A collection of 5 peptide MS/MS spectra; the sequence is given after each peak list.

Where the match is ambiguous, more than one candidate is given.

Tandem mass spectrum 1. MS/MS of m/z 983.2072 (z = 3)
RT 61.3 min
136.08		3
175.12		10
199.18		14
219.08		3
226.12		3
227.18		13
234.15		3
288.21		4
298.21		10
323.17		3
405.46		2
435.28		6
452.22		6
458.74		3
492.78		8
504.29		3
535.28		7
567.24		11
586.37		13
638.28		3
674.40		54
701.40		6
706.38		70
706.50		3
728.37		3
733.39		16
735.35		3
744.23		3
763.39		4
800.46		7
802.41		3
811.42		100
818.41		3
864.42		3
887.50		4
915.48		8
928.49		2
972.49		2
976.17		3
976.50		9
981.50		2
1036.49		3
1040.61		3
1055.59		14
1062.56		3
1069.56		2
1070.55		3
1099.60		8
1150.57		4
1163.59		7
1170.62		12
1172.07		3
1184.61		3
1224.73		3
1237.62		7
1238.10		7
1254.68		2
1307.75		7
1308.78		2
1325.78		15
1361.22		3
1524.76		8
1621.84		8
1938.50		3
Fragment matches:
y_1 +R	175.12
y_2 +I	288.21
y_5 +IAN	586.37
y_6 +D	701.40
y_8 +SV	887.50
y_9^2 +P	492.78
y_10 +A	1055.59
y_11 +D	1170.62
y_14 +PQE	1524.76
y_15 +P	1621.84
y_15^2	811.42
y_15-H2O^2	802.41
ILA internal	298.21
PPQ internal	323.17
PPQE internal	452.22
PPQED internal	567.24
PPQEDA internal	638.28
Hits:
* SQIQSKKKILATPPQEDAPSVDIANIR 90%
Calculated mass: 2946.6138 Da
Mass error: -4.8 ppm
From protein: Transketolase (TKT, P29401)
Measured neutral mass: 2946.600 Da
Order taken from the database: S1-T12, P14-E16, S20-V21, I23-N25

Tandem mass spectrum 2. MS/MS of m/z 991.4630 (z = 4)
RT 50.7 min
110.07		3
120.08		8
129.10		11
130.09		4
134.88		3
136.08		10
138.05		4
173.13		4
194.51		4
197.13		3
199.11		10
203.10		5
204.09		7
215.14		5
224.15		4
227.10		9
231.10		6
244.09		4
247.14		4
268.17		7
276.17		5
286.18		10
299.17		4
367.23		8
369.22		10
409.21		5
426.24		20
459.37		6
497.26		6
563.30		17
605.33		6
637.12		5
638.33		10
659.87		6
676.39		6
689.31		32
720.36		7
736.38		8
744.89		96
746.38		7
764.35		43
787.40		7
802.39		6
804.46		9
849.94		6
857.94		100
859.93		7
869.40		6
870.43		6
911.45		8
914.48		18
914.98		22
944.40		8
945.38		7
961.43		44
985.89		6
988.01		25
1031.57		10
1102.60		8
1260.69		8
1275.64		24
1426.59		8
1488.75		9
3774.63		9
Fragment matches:
y_3 +PPR	369.22
y_4 +G	426.24
y_5 +H	563.30
y_6 +L	676.39
y_7 +Q	804.46
y_9 +NI	1031.57
y_10 +A	1102.60
y_12 +GT	1260.69
y_14 +PM	1488.75
y_14^2	744.89
y_16^2 +PE	857.94
y_17^2 +L	914.48
y_18^2 +F	988.01
b_15^2	945.38
y_4-NH3	409.21
y_14-NH3^2	736.38
b_16-H2O^2	985.89
PE-CO internal	199.11
PE internal	227.10
DQ internal	244.09
VF internal	247.14
FK internal	276.17
ANI internal	299.17
imm H	110.07
imm F	120.08
imm Y	136.08
y_17^2 13C	914.98
Hits:
* (carb)-EFKVDSDDQWGEYSC(cam)VFLPEPMGTANIQLHGPPR 90%
Calculated mass: 3961.8040 Da
Mass error: +4.8 ppm
From protein: Basigin (BSG, P35613)
Measured neutral mass: 3961.823 Da
Order taken from the database: E1-C15, P19-E20, P21-M22, G23-T24, N26-I27, P32-R34

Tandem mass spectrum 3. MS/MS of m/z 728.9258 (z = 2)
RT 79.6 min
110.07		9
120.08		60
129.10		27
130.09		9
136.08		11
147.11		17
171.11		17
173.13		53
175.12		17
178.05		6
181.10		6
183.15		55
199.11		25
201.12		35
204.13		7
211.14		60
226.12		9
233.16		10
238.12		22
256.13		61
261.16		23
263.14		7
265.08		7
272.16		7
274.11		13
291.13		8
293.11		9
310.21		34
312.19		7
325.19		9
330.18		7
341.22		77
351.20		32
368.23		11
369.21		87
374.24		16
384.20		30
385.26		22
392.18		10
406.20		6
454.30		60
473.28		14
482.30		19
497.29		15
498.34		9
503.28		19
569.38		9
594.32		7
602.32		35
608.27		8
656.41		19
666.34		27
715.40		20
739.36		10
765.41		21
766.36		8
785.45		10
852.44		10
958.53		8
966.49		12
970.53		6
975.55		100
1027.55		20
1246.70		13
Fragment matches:
y_1 +K	147.11
y_2 +N	261.16
y_3 +L	374.24
y_4 +E	503.28
y_5 +Y	666.34
y_6 +V	765.41
y_8 +PI	975.55
y_11 +TGI	1246.70
b_2 +LP	211.14
b_3 +T	312.19
b_4 +G	369.21
b_5 +I	482.30
y_1-H2O	129.10
y_1-NH3	130.09
y_8-NH3	958.53
b_4-H2O	351.20
a_2	183.15
a_4	341.22
a_5	454.30
PTG-H2O internal	238.12
PTG internal	256.13
TGI internal	272.16
PIV internal	310.21
VYE internal	392.18
YEL internal	406.20
PIVY internal	473.28
PIVYE internal	602.32
PIVYEL internal	715.40
imm Y	136.08
Hits:
* LPTGIPIVYELNK 99%
Calculated mass: 1455.8337 Da
Mass error: +2.3 ppm
From protein: Phosphoglycerate mutase 2 (PGAM2, P15259)
Measured neutral mass: 1455.837 Da
Order taken from the database: L1-P2, P6-I7

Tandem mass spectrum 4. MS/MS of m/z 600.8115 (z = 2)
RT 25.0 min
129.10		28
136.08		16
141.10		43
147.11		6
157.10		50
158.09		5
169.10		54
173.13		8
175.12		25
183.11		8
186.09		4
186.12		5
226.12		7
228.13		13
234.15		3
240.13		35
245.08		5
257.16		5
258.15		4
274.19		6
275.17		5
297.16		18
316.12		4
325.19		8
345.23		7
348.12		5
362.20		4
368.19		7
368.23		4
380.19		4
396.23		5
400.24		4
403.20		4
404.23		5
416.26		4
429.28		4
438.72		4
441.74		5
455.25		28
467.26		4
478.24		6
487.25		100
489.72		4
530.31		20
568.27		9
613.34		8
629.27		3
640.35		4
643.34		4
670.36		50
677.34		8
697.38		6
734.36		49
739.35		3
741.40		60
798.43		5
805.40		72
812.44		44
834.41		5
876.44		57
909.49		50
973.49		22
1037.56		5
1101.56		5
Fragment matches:
y_1 +R	175.12
y_2 +V	274.19
y_3 +A	345.23
y_4 +A	416.26
y_5 +N	530.31
y_6 +M(ox)	677.34
y_7 +G	734.36
y_8 +A	805.40
y_8^2	403.20
y_9 +A	876.44
y_9^2	438.72
y_10 +P	973.49
y_10^2	487.25
y_12 +GA	1101.56
b_2 +VG	157.10
b_3 +A	228.13
b_4 +P	325.19
b_5 +A	396.23
b_6 +A	467.26
y_1-NH3	158.09
y_2-NH3	257.16
y_6-CH4SO	613.34
y_7-CH4SO	670.36
y_8-CH4SO	741.40
y_9-CH4SO	812.44
y_10-CH4SO	909.49
y_10-CH4SO^2	455.25
y_12-CH4SO	1037.56
a_2	129.10
a_5	368.23
AP-CO internal	141.10
AP internal	169.10
NA internal	186.09
GAP internal	226.12
APA internal	240.13
GAPA internal	297.16
Hits:
* VGAPAAGM(ox)NAAVR 99%
Calculated mass: 1199.6081 Da
Mass error: +0.3 ppm
Measured neutral mass: 1199.608 Da
Order taken from the database: none

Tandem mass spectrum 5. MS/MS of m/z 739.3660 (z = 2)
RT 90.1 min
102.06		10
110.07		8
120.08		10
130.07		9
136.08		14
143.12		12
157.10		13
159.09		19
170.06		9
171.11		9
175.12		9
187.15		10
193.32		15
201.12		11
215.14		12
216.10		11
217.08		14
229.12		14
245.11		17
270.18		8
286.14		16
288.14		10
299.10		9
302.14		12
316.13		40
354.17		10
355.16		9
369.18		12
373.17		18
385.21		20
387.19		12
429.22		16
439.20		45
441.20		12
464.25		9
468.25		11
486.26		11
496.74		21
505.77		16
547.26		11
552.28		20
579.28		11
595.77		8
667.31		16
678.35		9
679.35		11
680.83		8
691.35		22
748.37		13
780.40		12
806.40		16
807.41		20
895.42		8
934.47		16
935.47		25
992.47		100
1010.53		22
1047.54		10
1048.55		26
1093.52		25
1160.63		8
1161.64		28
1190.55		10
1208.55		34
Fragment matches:
y_2 +PE	245.11
y_3 +G	302.14
y_4 +H	439.20
y_5 +I	552.28
y_6 +D	667.31
y_7 +I	780.40
y_8 +D	895.42
y_9 +P	992.47
y_9^2	496.74
y_10 +T	1093.52
y_10^2	547.26
y_11 +D	1208.55
b_2 +VG	157.10
b_3 +I	270.18
b_4 +D	385.21
b_5 +T	486.26
y_11-H2O	1190.55
y_11-H2O^2	595.77
y_13-H2O^2	680.83
b_5-H2O	468.25
GI-CO internal	143.12
GI internal	171.11
ID-CO internal	201.12
DT internal	217.08
ID internal	229.12
GID internal	286.14
GIDT internal	387.19
PDID internal	441.20
PDIDIH internal	691.35
imm E	102.06
imm H	110.07
Hits:
* VGIDTPDIDIHGPE 99%
Calculated mass: 1476.7096 Da
Mass error: +5.3 ppm
From protein: Neuroblast differentiation-associated protein AHNAK (AHNAK, Q09666)
Measured neutral mass: 1476.717 Da
Order taken from the database: V1-G2, P13-E14

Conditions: Biological source: Homo sapiens. Fragmentation used: HCD.